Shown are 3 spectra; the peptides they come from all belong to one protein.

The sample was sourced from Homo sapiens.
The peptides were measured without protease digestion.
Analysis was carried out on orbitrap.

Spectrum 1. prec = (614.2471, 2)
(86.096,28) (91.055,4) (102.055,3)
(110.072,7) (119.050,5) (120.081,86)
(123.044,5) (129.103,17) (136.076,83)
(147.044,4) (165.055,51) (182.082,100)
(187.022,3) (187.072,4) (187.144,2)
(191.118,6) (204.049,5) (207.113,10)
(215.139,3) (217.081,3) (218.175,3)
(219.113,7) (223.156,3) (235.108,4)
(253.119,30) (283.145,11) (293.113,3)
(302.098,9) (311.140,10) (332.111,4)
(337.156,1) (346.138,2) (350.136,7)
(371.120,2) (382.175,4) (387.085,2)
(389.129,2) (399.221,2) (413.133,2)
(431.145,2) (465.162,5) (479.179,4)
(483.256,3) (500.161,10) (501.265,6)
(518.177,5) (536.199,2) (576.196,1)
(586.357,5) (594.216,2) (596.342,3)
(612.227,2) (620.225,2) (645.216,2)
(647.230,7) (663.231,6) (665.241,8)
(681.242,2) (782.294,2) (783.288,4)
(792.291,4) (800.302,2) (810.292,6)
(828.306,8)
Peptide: FSEDGEYFAY
Confidence: 99%
Fragment annotation: {"182.082": "y1 +Y", "253.119": "y2 +A", "235.108": "b2 +FS", "479.179": "b4 +ED", "536.199": "b5 +G", "665.241": "b6 +E", "828.306": "b7 +Y", "382.175": "y3-H2O", "346.138": "b3-H2O", "647.230": "b6-H2O", "810.292": "b7-H2O", "207.113": "a2", "187.072": "int(GE)", "191.118": "int(FA-CO)", "217.081": "int(SE)", "219.113": "int(FA)", "283.145": "int(YF-CO)", "293.113": "int(EY)", "302.098": "int(EDG)", "311.140": "int(YF)", "332.111": "int(SED)", "350.136": "int(GEY)", "389.129": "int(SEDG)", "431.145": "int(EDGE)", "465.162": "int(DGEY)", "102.055": "imm. E", "120.081": "imm. F", "136.076": "imm. Y"}

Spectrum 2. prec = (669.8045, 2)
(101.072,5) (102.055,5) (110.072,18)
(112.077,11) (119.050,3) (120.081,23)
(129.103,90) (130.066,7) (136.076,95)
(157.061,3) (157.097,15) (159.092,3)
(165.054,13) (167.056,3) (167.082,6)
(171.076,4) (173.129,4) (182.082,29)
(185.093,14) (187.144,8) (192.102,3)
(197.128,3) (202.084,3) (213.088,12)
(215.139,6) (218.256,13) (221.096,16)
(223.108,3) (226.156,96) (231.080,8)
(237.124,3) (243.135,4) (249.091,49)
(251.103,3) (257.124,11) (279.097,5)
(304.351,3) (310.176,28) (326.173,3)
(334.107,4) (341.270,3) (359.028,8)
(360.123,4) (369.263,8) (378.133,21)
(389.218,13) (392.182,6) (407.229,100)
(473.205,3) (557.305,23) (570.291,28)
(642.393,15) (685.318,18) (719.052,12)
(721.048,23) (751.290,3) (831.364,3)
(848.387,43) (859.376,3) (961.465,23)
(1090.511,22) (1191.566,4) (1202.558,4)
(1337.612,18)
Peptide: M[Oxidation]TELYDYPKY
Confidence: 99%
Fragment annotation: {"182.082": "y1 +Y", "310.176": "y2 +K", "407.229": "y3 +P", "570.291": "y4 +Y", "685.318": "y5 +D", "848.387": "y6 +Y", "961.465": "y7 +L", "1090.511": "y8 +E", "1191.566": "y9 +T", "249.091": "b2 +M[Oxidation]T", "378.133": "b3 +E", "389.218": "y3-H2O", "831.364": "y6-NH3", "185.093": "b2-CH4SO", "231.080": "b2-H2O", "360.123": "b3-H2O", "473.205": "b4-H2O", "751.290": "b6-H2O", "221.096": "a2", "215.139": "int(EL-CO)", "226.156": "int(PK)", "243.135": "int(EL)", "251.103": "int(YD-CO)", "279.097": "int(YD)", "392.182": "int(LYD)", "102.055": "imm. E", "136.076": "imm. Y"}

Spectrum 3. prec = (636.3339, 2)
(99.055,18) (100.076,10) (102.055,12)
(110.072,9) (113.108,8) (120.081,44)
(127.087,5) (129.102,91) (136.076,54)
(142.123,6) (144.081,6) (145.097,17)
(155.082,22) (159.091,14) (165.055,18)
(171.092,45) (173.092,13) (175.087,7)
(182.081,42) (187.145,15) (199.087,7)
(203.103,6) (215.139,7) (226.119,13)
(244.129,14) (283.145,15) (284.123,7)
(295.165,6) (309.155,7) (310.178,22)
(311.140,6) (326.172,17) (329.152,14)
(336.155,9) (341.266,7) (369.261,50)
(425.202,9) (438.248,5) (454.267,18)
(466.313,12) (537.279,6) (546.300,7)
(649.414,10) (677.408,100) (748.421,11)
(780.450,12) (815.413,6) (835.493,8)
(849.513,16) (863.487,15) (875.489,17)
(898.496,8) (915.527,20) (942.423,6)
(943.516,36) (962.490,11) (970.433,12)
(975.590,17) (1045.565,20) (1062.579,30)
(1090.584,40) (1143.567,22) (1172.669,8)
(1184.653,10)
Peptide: KGKRYFYFY
Confidence: 99%
Fragment annotation: {"182.081": "y1 +Y", "329.152": "y2 +F", "1143.567": "y8", "780.450": "b6", "943.516": "b7 +Y", "1090.584": "b8 +F", "311.140": "y2-H2O", "537.279": "b8-NH3 2+", "915.527": "a7", "120.081": "imm. F", "136.076": "imm. Y"}

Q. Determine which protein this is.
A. Prolyl endopeptidase (PREP, P48147).

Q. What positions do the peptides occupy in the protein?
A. MTELYDYPKY (67-76), KGKRYFYFY (82-90), FSEDGEYFAY (132-141).

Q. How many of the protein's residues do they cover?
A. 29 of 710 residues; coverage 4%.